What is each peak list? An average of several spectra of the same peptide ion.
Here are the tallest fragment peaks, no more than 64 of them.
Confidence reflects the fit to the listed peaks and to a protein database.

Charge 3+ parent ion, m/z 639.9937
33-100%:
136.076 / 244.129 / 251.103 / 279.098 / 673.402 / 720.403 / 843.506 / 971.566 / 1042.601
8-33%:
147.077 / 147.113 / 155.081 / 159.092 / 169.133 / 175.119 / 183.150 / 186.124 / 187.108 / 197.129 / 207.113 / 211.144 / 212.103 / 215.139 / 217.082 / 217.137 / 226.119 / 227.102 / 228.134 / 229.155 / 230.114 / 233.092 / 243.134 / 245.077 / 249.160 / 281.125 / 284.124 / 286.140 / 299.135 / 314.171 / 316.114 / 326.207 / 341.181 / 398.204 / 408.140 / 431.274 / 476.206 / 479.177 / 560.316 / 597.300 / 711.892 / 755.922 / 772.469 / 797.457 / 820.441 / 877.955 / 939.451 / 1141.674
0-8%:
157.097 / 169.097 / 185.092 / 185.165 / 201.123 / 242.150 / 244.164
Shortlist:
1. YDEAPSNVAQAVIEARGK (secure)
Mods: none
Matched intensity: 65%
Source protein: Elongation factor G (fusA, P0A6M8)
Taxon: Escherichia coli
Peak assignments: y1 at 147.113, y4 at 431.274, y5 at 560.316, y6 at 673.402, y7 at 772.469, y8 at 843.506, y9 at 971.566, y10 at 1042.601, y11 at 1141.674, y14(2+) at 720.403, y15(2+) at 755.922, y16(2+) at 820.441, y17(2+) at 877.955, b2 at 279.098, b3 at 408.140, b4 at 479.177, y2-H2O at 186.124, y2-NH3 at 187.108, y14-NH3(2+) at 711.892, a2 at 251.103, int PS-CO at 157.097, int AP at 169.097, int PS at 185.092, int IE-CO at 215.139, int DE-CO at 217.082, int IE at 243.134, int DE at 245.077, int PSN-H2O at 281.125, int PSN at 299.135, int IEA at 314.171, int DEA at 316.114, int PSNV at 398.204, int PSNVAQ at 597.300, imm(Y) at 136.076

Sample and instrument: The specimen is from Escherichia coli. MS2 fragmentation method: HCD.